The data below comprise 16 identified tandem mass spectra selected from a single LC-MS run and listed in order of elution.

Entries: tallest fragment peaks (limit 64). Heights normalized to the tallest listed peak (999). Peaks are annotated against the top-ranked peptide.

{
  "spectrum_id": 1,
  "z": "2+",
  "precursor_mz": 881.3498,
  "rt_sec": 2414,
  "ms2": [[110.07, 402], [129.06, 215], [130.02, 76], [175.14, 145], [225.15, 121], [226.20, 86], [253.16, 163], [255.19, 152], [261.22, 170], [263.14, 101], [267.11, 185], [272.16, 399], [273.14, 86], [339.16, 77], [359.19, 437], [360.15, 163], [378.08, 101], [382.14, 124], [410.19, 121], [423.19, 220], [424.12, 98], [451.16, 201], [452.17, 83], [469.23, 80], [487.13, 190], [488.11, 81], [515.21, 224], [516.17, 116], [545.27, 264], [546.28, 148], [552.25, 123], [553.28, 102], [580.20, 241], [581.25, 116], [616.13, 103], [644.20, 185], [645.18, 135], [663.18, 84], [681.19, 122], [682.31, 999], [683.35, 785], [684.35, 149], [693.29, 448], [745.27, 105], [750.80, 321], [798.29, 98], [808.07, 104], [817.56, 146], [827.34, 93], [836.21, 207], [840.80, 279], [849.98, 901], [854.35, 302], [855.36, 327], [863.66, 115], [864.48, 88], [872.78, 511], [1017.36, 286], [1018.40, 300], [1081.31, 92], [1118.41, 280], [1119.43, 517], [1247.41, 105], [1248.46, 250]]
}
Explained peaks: imm(H) at 110.07, y1 at 175.14, y2-NH3 at 255.19, b2 at 263.14, y2 at 272.16, y3 at 359.19, b3 at 378.08, a4 at 487.13, b4 at 515.21, y4 at 545.27, a5 at 616.13, b5 at 644.20, y5 at 682.31, b6 at 745.27, y12^2 at 750.80, y13^2 at 808.07, y7 at 854.35, precursor-H2O^2 at 872.78, y8 at 1017.36, y9 at 1118.41, y10 at 1247.41
Leading candidate: M(+15.99)DDHETYGDHWSPR - 99%
Calculated monoisotopic mass: 1760.6849 Da
Observed mass: 1760.685 Da

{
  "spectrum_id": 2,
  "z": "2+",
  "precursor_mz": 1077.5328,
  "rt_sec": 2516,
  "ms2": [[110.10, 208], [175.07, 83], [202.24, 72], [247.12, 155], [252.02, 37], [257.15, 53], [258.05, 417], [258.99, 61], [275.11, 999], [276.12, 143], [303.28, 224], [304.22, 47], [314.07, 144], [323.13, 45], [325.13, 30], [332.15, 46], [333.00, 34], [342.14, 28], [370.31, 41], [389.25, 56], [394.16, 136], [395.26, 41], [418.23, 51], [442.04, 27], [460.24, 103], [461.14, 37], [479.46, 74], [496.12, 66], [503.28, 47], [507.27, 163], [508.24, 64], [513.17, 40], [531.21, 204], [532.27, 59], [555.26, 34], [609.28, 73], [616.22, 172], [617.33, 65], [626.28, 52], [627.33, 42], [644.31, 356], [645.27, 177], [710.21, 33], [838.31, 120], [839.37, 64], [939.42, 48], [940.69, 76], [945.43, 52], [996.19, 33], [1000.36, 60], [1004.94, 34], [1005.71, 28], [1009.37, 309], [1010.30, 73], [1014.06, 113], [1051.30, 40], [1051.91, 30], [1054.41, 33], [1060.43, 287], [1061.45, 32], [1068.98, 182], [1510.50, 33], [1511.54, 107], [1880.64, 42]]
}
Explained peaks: a2 at 247.12, b2-H2O at 257.15, b2-NH3 at 258.05, b2 at 275.11, y2 at 303.28, b3-H2O at 314.07, b3 at 332.15, b4 at 389.25, y3 at 418.23, b5-H2O at 442.04, b5 at 460.24, b5+i at 461.14, a6 at 503.28, b6-H2O at 513.17, b6 at 531.21, b6+i at 532.27, y4 at 555.26, a7 at 616.22, b7-H2O at 626.28, b7 at 644.31, b7+i at 645.27, y6 at 838.31, y6+i at 839.37, y7 at 939.42, y18^2 at 940.69, y19^2 at 1009.37
Leading candidate: HHGGAALPSSSVNTPWHDRK - 99%
Calculated monoisotopic mass: 2153.0515 Da
Observed mass: 2153.051 Da

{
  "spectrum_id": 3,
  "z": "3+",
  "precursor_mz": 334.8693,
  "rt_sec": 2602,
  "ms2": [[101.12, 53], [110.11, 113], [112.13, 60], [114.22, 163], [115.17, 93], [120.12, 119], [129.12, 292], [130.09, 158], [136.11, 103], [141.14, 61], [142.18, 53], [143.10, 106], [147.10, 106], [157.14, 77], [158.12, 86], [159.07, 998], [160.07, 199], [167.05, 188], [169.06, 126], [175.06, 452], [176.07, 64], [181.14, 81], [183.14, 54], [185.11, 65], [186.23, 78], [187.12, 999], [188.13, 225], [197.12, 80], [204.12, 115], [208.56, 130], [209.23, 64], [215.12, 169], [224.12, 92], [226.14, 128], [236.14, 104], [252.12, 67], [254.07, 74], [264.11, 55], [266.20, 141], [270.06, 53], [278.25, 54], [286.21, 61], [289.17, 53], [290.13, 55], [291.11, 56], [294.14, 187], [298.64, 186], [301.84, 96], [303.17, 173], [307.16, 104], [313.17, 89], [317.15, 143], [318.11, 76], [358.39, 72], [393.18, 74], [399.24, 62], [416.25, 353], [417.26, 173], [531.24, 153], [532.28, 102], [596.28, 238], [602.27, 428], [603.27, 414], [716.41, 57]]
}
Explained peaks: y1-H2O at 157.14, a2 at 159.07, b2-H2O at 169.06, y1 at 175.06, b2 at 187.12, y4^2 at 266.20, b3-H2O at 270.06, b6^2 at 294.14, y5^2 at 301.84, y2 at 303.17, y6^2 at 358.39, y3-NH3 at 399.24, y3 at 416.25, y4 at 531.24, y5 at 602.27
Leading candidate: SVTLADLKR - 99%
Calculated monoisotopic mass: 1001.5869 Da
Protein: Uncharacterized protein (SPN3US_0165, G5DEQ8)
Observed mass: 1001.586 Da

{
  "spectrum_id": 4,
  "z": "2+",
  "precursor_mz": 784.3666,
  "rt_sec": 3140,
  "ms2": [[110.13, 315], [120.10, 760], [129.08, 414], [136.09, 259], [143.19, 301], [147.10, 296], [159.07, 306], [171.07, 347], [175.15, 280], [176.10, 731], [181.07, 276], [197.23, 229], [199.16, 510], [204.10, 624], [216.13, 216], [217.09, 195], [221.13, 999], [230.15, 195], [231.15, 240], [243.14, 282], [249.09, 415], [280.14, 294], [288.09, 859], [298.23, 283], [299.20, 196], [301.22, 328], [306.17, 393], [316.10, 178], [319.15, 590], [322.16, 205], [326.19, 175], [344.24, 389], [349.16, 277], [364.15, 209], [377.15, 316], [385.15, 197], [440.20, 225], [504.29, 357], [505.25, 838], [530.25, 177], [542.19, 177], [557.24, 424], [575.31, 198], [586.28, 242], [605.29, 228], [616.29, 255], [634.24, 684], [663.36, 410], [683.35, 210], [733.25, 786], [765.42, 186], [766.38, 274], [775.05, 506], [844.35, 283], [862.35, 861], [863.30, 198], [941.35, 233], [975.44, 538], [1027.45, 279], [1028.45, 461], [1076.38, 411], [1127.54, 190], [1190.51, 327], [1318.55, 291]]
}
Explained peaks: imm(H) at 110.13, y1-H2O at 129.08, imm(Y) at 136.09, y1 at 147.10, y2 at 204.10, b3 at 322.16, y3 at 364.15, precursor-H2O^2 at 775.05, y9-NH3 at 1027.45, y10-H2O at 1127.54
Leading candidate: LAHTTAMSDYLC(+57.02)GK - 90%
Calculated monoisotopic mass: 1566.7170 Da
Protein: Putative helicase (SPN3US_0073, G5DEG6)
Observed mass: 1566.719 Da

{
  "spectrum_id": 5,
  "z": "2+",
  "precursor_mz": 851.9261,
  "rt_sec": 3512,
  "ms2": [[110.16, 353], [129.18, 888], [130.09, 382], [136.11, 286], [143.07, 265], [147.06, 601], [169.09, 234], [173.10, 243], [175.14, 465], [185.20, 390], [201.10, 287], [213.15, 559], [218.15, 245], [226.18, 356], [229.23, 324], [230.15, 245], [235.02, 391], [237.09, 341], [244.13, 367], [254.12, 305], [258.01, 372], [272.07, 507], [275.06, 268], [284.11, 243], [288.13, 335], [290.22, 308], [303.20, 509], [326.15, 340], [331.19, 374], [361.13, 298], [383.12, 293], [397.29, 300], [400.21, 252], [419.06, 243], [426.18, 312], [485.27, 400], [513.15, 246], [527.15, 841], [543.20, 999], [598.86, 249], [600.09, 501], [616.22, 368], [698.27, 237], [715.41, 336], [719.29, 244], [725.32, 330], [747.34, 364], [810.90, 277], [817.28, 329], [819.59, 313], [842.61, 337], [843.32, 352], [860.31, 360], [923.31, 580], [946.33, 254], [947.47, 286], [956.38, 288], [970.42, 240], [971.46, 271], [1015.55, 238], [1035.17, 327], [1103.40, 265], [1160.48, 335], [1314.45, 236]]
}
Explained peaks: imm(H) at 110.16, imm(Y) at 136.11, y1 at 147.06, y2-NH3 at 201.10, y2 at 218.15, b2 at 235.02, y3 at 331.19, y5 at 543.20, b5 at 600.09, y7-NH3 at 698.27, y7 at 715.41, a6 at 719.29, b6 at 747.34, precursor-H2O^2 at 842.61, y8 at 843.32, b7 at 860.31, y9 at 956.38, b8-H2O at 970.42, b8-NH3 at 971.46, y10 at 1103.40, b10 at 1160.48
Leading candidate: AYVEHFIQGDPDLAK - 99%
Calculated monoisotopic mass: 1701.8362 Da
Observed mass: 1701.838 Da

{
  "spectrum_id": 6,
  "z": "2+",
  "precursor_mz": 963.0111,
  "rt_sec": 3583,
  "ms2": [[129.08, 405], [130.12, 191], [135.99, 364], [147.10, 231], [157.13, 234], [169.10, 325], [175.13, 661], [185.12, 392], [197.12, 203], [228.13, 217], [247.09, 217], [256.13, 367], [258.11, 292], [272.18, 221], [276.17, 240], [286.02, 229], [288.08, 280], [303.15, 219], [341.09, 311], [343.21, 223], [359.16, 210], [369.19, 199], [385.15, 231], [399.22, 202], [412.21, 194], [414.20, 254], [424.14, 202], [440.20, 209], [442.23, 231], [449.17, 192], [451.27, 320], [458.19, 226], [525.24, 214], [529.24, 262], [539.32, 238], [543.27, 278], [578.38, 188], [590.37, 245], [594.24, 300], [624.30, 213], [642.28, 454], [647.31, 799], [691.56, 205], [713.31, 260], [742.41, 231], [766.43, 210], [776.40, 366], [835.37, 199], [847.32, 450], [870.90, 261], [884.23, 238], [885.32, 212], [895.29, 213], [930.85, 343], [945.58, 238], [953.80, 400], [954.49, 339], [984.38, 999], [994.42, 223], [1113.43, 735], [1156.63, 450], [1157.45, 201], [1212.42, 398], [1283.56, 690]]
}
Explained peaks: imm(Y) at 135.99, a2 or y1-H2O at 157.13, y1 at 175.13, b2 at 185.12, a3 at 228.13, b3 at 256.13, y2 at 288.08, a5 at 414.20, b5-H2O at 424.14, b5 at 442.23, y3 at 451.27, b6-H2O at 525.24, b6 at 543.27, b7-H2O at 624.30, b7 at 642.28, y5 at 647.31, b8 at 713.31, y13^2 at 742.41, y6 at 776.40, y15^2 at 835.37, y7 at 847.32, y16^2 at 870.90, precursor-H2O^2 at 953.80, y8 at 984.38, y9 at 1113.43, y10 at 1212.42, y11 at 1283.56
Leading candidate: LAAGETVAVEHAEPVYLR - 99%
Calculated monoisotopic mass: 1924.0054 Da
Observed mass: 1924.008 Da

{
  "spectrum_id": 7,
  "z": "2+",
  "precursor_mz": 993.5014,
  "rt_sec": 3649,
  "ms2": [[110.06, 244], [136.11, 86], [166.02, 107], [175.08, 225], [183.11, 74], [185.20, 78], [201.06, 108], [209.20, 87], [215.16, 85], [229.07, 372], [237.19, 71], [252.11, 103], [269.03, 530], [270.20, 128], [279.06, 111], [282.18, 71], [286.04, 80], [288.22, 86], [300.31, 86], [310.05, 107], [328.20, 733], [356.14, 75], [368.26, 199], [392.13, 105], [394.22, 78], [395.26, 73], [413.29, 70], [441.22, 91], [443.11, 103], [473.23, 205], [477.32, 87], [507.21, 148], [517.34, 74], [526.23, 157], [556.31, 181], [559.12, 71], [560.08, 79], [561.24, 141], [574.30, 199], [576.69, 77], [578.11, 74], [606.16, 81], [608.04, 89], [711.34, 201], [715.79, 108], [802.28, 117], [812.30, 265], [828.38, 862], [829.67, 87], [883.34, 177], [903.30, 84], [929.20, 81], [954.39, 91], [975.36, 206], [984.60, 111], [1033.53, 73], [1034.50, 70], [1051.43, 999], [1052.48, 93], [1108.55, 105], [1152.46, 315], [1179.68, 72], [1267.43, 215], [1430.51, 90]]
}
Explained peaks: imm(H) at 110.06, imm(Y) at 136.11, y1 at 175.08, a2 at 201.06, b2 at 229.07, y2 at 288.22, a3 at 300.31, b3-H2O at 310.05, b3 at 328.20, a4 at 413.29, b4 at 441.22, y4 at 473.23, y10-H2O^2 at 517.34, y10^2 at 526.23, b5 at 556.31, y5 at 574.30, y11^2 at 576.69, y6 at 711.34, y13^2 at 715.79, y7 at 812.30, y8 at 883.34, y9 at 954.39, precursor-H2O^2 at 984.60, y10-H2O at 1033.53, y10 at 1051.43, y10+i at 1052.48, y11 at 1152.46, y12 at 1267.43, y13 at 1430.51
Leading candidate: LDVLDYDTPAATHTGQIR - 99%
Calculated monoisotopic mass: 1984.9854 Da
Observed mass: 1984.988 Da

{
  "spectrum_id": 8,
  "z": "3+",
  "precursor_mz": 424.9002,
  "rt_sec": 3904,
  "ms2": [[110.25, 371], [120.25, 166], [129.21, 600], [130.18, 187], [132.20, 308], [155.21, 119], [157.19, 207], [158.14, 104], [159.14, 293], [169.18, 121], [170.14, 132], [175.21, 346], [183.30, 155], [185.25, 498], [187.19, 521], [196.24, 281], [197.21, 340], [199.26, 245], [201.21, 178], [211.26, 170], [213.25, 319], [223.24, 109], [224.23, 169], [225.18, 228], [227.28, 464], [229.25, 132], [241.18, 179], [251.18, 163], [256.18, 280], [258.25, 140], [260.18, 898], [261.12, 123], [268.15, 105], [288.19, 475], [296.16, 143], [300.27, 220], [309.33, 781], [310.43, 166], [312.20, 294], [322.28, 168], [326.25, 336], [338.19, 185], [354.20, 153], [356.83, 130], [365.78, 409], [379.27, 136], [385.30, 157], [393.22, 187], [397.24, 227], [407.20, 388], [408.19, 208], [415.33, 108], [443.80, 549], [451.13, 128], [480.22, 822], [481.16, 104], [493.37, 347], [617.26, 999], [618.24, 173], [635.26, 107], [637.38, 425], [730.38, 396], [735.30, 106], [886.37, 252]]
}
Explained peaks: imm(H) at 110.25, imm(F) at 120.25, imm(W) at 159.14, y1 at 175.21, y3^2 at 197.21, a2 at 260.18, b2 at 288.19, y5^2 at 309.33, y6^2 at 365.78, y3 at 393.22, b7^2 at 397.24, y7^2 at 415.33, y8^2 at 443.80, y4 at 480.22, y4+i at 481.16, y9^2 at 493.37, y5 at 617.26, y5+i at 618.24, y6 at 730.38, y8 at 886.37
Leading candidate: TWVGVIHSFAR - 99%
Calculated monoisotopic mass: 1271.6775 Da
Observed mass: 1271.679 Da

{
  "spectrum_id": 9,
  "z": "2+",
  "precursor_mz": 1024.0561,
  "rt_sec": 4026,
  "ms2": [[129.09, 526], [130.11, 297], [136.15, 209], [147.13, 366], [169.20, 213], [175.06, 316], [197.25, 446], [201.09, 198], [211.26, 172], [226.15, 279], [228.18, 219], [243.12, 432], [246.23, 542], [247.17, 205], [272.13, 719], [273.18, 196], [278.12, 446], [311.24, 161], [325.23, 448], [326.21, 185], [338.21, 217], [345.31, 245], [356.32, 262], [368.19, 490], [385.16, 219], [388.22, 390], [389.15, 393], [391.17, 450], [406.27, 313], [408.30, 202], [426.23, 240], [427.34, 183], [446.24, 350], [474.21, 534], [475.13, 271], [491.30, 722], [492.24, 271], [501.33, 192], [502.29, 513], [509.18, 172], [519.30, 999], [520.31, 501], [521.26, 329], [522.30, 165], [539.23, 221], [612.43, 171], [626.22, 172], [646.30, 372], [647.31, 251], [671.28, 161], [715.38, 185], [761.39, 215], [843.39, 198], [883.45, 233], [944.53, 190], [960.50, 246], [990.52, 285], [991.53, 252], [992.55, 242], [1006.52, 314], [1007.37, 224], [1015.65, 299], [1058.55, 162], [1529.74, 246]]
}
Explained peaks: y1-H2O at 129.09, imm(Y) at 136.15, y1 at 147.13, b2-NH3 at 226.15, y2-H2O at 228.18, b2 at 243.12, y2 at 246.23, y3 at 345.31, b3-H2O at 388.22, b3-NH3 at 389.15, b3 at 406.27, y4 at 446.24, a4 at 491.30, b4-H2O at 501.33, b4-NH3 at 502.29, b4 at 519.30, y6 at 646.30, b6 at 715.38, y7 at 761.39, b7 at 843.39, b8 at 944.53, y18^2 at 960.50, y10 at 990.52
Leading candidate: KNYLPVQTISAADAETVVK - 99%
Calculated monoisotopic mass: 2046.0997 Da
Protein: Putative virion structural protein 26 (SPN3US_0259, G5DF02)
Observed mass: 2046.098 Da

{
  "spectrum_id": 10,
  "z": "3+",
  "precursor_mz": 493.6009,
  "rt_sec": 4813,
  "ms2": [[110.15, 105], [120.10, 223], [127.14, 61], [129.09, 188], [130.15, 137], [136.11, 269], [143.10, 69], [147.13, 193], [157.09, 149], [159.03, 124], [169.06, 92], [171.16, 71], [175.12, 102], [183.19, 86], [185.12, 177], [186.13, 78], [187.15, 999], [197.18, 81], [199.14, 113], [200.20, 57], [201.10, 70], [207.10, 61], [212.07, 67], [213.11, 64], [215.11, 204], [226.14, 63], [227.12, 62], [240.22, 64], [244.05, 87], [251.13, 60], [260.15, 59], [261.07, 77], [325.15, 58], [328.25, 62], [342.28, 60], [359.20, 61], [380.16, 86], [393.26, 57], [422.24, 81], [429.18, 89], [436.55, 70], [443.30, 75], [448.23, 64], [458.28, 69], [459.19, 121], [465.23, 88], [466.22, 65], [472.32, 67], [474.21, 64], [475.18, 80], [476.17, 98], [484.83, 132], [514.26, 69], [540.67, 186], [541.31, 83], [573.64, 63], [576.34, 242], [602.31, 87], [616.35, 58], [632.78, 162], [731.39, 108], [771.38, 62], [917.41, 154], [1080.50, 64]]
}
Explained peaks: y1-H2O at 129.09, imm(Y) at 136.11, y1 at 147.13, imm(W) at 159.03, a2 at 187.15, b2-H2O at 197.18, b2 at 215.11, y2 at 260.15, b3 at 328.25, y3-NH3 at 342.28, y3 at 359.20, y10^3 at 422.24, y7^2 at 459.19, y4 at 474.21, y8^2 at 540.67, y9^2 at 576.34, y5 at 602.31, y10^2 at 632.78, y6 at 731.39, y7 at 917.41, y8 at 1080.50
Leading candidate: DVLAYWEKDVIK - 99%
Calculated monoisotopic mass: 1477.7817 Da
Protein: Putative virion structural protein 2 (SPN3US_0048, G5DEE1)
Observed mass: 1477.781 Da

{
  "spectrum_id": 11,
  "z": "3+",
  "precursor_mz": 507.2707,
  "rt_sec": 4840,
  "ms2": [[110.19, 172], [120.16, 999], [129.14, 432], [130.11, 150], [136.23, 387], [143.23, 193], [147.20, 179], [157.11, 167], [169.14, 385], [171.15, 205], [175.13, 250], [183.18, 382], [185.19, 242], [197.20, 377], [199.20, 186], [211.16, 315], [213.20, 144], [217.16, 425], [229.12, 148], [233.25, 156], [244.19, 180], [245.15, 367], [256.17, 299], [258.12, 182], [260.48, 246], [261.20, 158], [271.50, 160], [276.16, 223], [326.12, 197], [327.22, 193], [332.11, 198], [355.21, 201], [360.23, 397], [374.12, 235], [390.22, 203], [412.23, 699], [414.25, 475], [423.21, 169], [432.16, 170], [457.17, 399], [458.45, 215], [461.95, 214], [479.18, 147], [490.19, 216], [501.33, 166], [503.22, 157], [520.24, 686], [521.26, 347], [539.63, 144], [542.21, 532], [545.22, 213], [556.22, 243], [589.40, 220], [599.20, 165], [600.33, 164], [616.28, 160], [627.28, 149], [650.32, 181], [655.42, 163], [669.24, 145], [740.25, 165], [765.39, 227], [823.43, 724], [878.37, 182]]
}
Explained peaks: imm(H) at 110.19, imm(F) at 120.16, y1-H2O at 129.14, y1 at 147.20, b2-H2O at 171.15, b4^2 at 229.12, y2-H2O at 258.12, y2 at 276.16, b3 at 326.12, y3 at 423.21, b4 at 457.17, y4-NH3 at 503.22, y4 at 520.24, b5 at 556.22, y5-NH3 at 616.28, b6 at 669.24, b7 at 740.25
Leading candidate: STHMVLAFLPFEK - 99%
Calculated monoisotopic mass: 1518.7905 Da
Observed mass: 1518.790 Da

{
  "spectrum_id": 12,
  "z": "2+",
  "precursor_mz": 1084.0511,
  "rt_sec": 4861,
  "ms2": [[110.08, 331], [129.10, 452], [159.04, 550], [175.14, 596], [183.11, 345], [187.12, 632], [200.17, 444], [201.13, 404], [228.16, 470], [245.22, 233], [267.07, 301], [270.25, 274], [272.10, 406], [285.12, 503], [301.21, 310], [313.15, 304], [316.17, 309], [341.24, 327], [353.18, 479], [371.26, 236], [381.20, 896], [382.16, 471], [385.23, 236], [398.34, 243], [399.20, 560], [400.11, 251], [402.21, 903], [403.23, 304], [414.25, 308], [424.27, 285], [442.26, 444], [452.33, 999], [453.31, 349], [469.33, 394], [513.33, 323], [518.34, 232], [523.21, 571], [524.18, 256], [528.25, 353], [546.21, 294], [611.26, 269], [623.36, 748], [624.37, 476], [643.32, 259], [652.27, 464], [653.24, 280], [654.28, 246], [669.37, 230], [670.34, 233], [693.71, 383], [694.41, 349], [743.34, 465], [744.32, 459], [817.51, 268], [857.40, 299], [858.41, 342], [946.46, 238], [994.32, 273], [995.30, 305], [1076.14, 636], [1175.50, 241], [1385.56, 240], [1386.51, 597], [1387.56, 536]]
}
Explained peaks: imm(H) at 110.08, y1 at 175.14, a2 at 200.17, b2 at 228.16, b3-H2O at 267.07, b3 at 285.12, b4-NH3 at 381.20, y3-NH3 at 385.23, b4 at 398.34, y3 at 402.21, y3+i at 403.23, b5 at 469.33, b7-NH3 at 652.27, b7 at 669.37, y6 at 743.34, y7 at 857.40, y8 at 994.32, y11 at 1385.56
Leading candidate: QVGLAAEIPFFHNPEDQVR - 99%
Calculated monoisotopic mass: 2166.0858 Da
Protein: Uncharacterized protein (SPN3US_0061, G5DEF4)
Observed mass: 2166.088 Da

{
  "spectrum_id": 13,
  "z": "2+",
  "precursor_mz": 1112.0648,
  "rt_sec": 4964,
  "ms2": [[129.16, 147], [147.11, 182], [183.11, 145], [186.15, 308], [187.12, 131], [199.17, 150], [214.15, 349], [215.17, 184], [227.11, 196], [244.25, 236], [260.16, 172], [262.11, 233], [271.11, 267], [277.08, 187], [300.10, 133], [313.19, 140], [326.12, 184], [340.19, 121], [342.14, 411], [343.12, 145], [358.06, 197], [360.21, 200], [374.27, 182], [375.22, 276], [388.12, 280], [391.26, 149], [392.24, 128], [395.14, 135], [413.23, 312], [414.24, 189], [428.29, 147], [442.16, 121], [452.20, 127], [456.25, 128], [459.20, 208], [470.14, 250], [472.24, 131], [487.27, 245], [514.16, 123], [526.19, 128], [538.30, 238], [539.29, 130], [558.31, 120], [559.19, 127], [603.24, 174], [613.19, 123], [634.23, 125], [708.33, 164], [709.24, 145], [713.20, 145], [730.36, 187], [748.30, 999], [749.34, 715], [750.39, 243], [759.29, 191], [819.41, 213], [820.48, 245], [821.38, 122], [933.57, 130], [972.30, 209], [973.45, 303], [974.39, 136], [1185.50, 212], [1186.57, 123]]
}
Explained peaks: y1-H2O at 129.16, y1 at 147.11, b3 at 260.16, y2 at 262.11, a4 at 360.21, y3 at 375.22, b4 at 388.12, a5 at 459.20, b5-NH3 at 470.14, b5 at 487.27, y4 at 538.30, b6 at 634.23, b7-NH3 or y6-H2O at 730.36, y6 at 748.30, y7 at 819.41, y17-H2O^2 at 973.45
Leading candidate: SGDQVM(+15.99)LVTNETLAPLYLDK - 99%
Calculated monoisotopic mass: 2222.1141 Da
Observed mass: 2222.115 Da

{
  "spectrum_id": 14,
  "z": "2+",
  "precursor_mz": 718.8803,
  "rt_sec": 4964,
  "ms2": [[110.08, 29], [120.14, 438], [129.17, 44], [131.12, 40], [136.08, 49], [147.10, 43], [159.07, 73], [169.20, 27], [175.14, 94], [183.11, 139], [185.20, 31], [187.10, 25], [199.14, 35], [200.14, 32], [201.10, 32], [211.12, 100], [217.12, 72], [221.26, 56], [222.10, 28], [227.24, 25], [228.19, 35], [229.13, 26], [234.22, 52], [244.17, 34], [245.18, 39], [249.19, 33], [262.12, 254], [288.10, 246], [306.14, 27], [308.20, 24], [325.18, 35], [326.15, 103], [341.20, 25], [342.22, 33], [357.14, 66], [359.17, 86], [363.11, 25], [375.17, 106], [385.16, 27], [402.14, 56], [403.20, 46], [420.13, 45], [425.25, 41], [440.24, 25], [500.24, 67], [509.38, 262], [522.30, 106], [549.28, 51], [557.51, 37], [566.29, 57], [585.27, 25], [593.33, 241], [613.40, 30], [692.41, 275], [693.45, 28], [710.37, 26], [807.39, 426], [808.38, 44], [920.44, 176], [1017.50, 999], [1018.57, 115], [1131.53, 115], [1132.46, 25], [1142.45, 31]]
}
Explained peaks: imm(F) at 120.14, a2 at 131.12, imm(Y) at 136.08, b2 at 159.07, y1 at 175.14, b3-H2O or y2 at 288.10, b3 at 306.14, y3-H2O at 341.20, y3-NH3 at 342.22, y3 at 359.17, b4-H2O at 402.14, b4 at 420.13, y9^2 at 509.38, y4 at 522.30, y10^2 at 566.29, y5 at 593.33, y6 at 692.41, y6+i at 693.45, y7 at 807.39, y7+i at 808.38, y8 at 920.44, y9 at 1017.50, y9+i at 1018.57, y10 or b11-H2O at 1131.53
Leading candidate: GTFNPIDVAYAIR - 99%
Calculated monoisotopic mass: 1435.7460 Da
Protein: Putative virion structural protein 9 (SPN3US_0082, G5DEH5)
Observed mass: 1435.746 Da

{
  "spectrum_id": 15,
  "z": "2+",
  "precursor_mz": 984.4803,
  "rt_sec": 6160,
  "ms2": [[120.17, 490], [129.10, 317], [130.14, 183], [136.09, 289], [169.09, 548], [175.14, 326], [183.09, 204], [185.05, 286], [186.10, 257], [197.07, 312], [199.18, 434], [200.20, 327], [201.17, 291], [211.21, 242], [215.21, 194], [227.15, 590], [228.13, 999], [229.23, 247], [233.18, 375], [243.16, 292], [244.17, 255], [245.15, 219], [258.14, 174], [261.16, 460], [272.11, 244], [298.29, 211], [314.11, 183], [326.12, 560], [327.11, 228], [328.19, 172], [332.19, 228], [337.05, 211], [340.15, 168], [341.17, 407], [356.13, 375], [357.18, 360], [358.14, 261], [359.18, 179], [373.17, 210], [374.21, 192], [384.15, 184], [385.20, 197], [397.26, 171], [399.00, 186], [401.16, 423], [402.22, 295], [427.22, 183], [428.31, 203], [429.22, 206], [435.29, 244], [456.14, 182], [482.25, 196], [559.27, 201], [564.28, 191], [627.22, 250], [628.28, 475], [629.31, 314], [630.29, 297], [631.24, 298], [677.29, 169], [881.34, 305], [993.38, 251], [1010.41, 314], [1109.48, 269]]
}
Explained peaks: imm(F) at 120.17, imm(Y) at 136.09, y1 at 175.14, b2 at 228.13, y2 at 272.11, b3 at 341.17, y3 at 435.29, y4 at 564.28, y5 at 677.29, y7 at 881.34, y8-NH3 at 993.38, y8 at 1010.41, y9 at 1109.48
Leading candidate: INLMEEEVEGFLEYPR - 90%
Calculated monoisotopic mass: 1966.9346 Da
Protein: Uncharacterized protein (SPN3US_0185, G5DES8)
Observed mass: 1966.946 Da

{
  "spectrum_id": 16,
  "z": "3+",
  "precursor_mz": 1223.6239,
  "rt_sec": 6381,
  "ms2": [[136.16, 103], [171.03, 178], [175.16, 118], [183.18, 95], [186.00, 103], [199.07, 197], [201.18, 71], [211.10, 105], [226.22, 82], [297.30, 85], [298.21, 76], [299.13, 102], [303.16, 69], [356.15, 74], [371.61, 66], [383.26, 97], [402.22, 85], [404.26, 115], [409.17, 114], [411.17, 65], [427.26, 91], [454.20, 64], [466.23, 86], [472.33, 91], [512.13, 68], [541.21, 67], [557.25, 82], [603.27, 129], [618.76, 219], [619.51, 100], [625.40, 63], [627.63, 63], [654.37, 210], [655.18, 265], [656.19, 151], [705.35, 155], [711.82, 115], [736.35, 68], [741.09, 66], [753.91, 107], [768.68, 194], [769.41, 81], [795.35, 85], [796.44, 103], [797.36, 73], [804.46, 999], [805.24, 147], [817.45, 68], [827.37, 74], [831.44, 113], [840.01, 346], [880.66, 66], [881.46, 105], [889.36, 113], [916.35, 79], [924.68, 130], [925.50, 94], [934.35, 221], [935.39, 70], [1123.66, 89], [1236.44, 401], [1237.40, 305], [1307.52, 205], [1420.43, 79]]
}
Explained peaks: imm(Y) at 136.16, a2 at 171.03, y1 at 175.16, b2 at 199.07, y2 at 303.16, y3 at 404.26, b4 at 409.17, b5 at 466.23, y4 at 541.21, y10^2 at 618.76, y11^2 at 654.37, y5 at 655.18, y20^3 or b13^2 at 711.82, b15^2 at 804.46, b16^2 at 840.01, y7 at 881.46, b17^2 at 889.36, b9 at 934.35, b9+i at 935.39, y10 at 1236.44, y10+i at 1237.40, y11 at 1307.52
Leading candidate: TPPLGPQDQPDYLNAAVALDTALAPEELLNHTQR - 90%
Calculated monoisotopic mass: 3667.8482 Da
Observed mass: 3667.850 Da

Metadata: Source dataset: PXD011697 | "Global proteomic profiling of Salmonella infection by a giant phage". The sample originates from Salmonella phage SPN3US. The sample: material: cells; medium: M9CA medium with glucose. Proteolysis was carried out with trypsin. Source instrument: Orbitrap Fusion Lumos. Fragment masses are of low resolution, good to about 0.5 m/z.